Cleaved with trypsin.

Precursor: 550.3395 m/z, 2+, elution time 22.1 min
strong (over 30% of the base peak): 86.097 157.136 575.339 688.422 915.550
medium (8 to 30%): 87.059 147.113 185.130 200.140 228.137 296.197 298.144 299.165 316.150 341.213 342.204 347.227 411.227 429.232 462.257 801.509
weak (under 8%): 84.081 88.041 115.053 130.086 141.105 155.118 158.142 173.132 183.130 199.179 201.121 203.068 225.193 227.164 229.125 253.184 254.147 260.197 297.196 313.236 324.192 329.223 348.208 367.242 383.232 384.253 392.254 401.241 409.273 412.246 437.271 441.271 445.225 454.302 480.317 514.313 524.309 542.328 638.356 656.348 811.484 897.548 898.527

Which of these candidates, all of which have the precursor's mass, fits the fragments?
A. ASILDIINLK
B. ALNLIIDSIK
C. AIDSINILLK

Result: B, ALNLIIDSIK. Counting the matched b and y ions gives 2 for A, 11 for B and 4 for C.

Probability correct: 99%
Assigned peaks: 84.08 Imm-K-NH3; 86.10 Imm-L/I; 88.04 Imm-D; 130.09 y1-NH3; 147.11 y1; 157.14 a2; 158.14 a2 13C; 173.13 SI-CO internal; 185.13 b2; 200.14 LN-CO internal; 201.12 SI internal; 203.07 DS internal; 228.14 LN internal; 260.20 y2; 298.14 IDS-H2O internal; 299.17 b3; 316.15 IDS internal; 329.22 y3-H2O; 341.21 LNL internal; 342.20 IID internal; 347.23 y3; 392.25 y7-H2O++; 412.25 b4; 429.23 IIDS internal; 445.23 y4-NH3; 454.30 LNLI internal; 462.26 y4; 575.34 y5; 688.42 y6; 801.51 y7; 897.55 y8-H2O; 898.53 y8-NH3; 915.55 y8